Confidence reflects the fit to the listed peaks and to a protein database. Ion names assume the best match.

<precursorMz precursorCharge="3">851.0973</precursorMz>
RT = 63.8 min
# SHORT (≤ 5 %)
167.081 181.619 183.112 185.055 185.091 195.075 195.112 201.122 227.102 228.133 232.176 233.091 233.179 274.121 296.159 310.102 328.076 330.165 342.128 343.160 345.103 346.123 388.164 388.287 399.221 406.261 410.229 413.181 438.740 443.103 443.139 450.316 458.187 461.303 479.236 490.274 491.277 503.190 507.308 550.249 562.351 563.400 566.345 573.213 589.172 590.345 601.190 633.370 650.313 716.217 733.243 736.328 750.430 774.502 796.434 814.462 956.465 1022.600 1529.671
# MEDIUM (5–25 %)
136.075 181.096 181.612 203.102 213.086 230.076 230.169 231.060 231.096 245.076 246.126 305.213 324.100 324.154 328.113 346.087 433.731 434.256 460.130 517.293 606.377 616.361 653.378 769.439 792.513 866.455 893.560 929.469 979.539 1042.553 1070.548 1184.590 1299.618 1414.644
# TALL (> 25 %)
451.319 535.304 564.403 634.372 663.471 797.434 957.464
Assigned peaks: 451.319 (y1 +K(tmtpro)), 564.403 (y2 +L), 663.471 (y3 +V), 792.513 (y4 +E), 893.560 (y5 +T), 1022.600 (y6 +E), 434.256 (b1 +(tmtpro)-E), 535.304 (b2 +T), 634.372 (b3 +V), 797.434 (b4 +Y), 957.464 (b5 +C(cam)), 1070.548 (b6 +L), 1184.590 (b7 +N), 1299.618 (b8 +D), 1414.644 (b9 +D), 1529.671 (b10 +D), 774.502 (y4-H2O), 517.293 (b2-H2O), 616.361 (b3-H2O), 406.261 (a1), 507.308 (a2), 606.377 (a3), 769.439 (a4), 929.469 (a5), 1042.553 (a6), 183.112 (internal-TV-H2O), 201.122 (internal-TV), 203.102 (internal-ET-CO), 213.086 (internal-ET-H2O), 228.133 (internal-LN), 230.076 (internal-ND), 231.060 (internal-DD), 231.096 (internal-ET), 245.076 (internal-DE), 246.126 (internal-C(cam)L-CO), 274.121 (internal-C(cam)L), 324.100 (internal-YC(cam)), 328.113 (internal-DET-H2O), 330.165 (internal-TEV), 343.160 (internal-LND), 345.103 (internal-NDD), 346.087 (internal-DDD), 346.123 (internal-DET), 388.164 (internal-C(cam)LN), 458.187 (internal-LNDD), 460.130 (internal-NDDD), 503.190 (internal-C(cam)LND), 136.075 (Y immonium), 305.213 (tag ion)
Suggested sequence: (tmtpro)-ETVYC(cam)LNDDDETEVLK(tmtpro)
P(correct): 0.99
Alternative assignments: none
Chemical formula: C97[13C]14H177N21[15N]4O40S
Theoretical neutral mass: 2550.2656 Da
Bond coverage: 15 of 15
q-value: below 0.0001
Measured neutral mass: 2550.270 Da
Stretches of unproven order: none

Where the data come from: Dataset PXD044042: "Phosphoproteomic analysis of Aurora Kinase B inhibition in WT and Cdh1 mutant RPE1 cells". Source species: Homo sapiens. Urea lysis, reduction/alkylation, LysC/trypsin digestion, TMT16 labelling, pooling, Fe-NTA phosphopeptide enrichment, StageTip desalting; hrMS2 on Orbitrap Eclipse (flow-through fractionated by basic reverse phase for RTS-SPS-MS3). Sample details: strain: RPE1; material: cells; tmt mix: wild type and Cdh1 mutant, barasertib and untreated. The protease used was trypsin. Tandem mass spectra were obtained on Orbitrap Eclipse by means of HCD fragmentation.